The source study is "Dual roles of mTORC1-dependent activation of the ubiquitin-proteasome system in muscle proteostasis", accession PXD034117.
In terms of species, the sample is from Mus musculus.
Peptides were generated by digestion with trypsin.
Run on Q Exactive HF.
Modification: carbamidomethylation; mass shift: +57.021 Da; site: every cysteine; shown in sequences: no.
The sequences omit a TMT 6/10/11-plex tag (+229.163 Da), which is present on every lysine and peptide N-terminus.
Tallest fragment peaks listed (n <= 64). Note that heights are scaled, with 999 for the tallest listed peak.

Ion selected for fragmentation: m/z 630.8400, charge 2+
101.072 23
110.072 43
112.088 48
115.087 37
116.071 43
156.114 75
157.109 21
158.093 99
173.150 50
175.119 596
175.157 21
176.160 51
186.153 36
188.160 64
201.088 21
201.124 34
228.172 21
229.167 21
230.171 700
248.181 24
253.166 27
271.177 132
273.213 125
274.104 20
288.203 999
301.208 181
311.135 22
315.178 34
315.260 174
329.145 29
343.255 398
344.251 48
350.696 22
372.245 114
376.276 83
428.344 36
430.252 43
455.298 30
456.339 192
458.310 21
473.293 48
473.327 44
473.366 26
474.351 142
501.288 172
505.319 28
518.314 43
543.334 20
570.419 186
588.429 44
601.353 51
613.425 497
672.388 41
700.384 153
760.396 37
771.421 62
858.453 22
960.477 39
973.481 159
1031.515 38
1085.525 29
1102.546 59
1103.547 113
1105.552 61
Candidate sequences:
  AAEQAASDLR - 90%
Modifications: only the fixed ones
Formula: C49[13C]4H90N15[15N]O19
Calculated mass: 1259.6673 Da
Mass error: -1.4 ppm
Matched intensity: 57%
Bond coverage: 8 of 9
Protein: Myosin-14 (Myh14, Q6URW6)
Position in protein: 1557-1566
Assignments: Imm-Q 101.072 | Imm-R-NH3 112.088 | y_1-H2O 157.109 | y_1-NH3 158.093 | y_1 175.119 | internal-AE 201.088 | whole tag 230.171 | y_2-NH3 271.177 | a_1 273.213 | internal-ASD 274.104 | y_2 288.203 | b_1 301.208 | internal-AEQ-H2O 311.135 | internal-AEQ 329.145 | a_2 344.251 | b_2 372.245 | a_3 473.293 | b_3 501.288 | a_5 672.388 | b_5 700.384 | y_7 760.396 | b_6 771.421 | b_7 858.453 | y_9 960.477 | b_8 973.481